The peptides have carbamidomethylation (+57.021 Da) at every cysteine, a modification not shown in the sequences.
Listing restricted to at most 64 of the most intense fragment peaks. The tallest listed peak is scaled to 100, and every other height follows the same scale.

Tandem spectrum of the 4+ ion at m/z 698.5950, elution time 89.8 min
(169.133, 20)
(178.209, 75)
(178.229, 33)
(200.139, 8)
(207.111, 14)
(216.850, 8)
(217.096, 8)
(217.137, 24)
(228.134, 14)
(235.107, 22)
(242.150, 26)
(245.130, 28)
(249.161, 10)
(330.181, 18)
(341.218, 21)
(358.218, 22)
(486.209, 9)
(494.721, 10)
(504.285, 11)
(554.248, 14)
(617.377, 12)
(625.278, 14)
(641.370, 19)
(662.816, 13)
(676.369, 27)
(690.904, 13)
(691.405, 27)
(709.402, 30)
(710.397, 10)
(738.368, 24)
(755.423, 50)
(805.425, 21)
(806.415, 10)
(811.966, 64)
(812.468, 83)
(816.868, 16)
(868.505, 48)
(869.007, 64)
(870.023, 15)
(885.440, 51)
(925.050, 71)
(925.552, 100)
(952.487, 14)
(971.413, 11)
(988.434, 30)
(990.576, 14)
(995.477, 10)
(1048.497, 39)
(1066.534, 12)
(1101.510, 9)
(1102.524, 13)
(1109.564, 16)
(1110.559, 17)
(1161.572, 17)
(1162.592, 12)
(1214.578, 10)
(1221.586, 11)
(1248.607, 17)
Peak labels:
504.285 → y3
676.369 → y5
805.425 → y6
952.487 → y7
1066.534 → y8
816.868 → y13^2
242.150 → b3
341.218 → b4
330.181 → y5-NH3^2
1048.497 → y8-H2O
Suggested sequence: GALVLGYEGWLAGYQM(+15.99)NFETAK(+114.04)SR
How sure: probable
Mods: oxidation on M16 and a diglycine remnant of ubiquitin on K22
Molecular formula: C125H187N33O38S
Calculated monoisotopic mass: 2790.3435 Da
Share of listed intensity explained: 14%
Bonds covered: 8 of 23
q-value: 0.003
Protein's organism: Homo sapiens

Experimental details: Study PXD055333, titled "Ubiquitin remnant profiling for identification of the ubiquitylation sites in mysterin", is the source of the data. The sample material stems from Homo sapiens. The sample: strain: HEK293T; material: cells; genotype: mysterin RING finger mutant (H4014N) overexpression; extract: K-ε-GG ubiquitin remnant peptide enrichment. The protease here was trypsin. The instrument in this experiment was Orbitrap Fusion Lumos; ions were fragmented by HCD.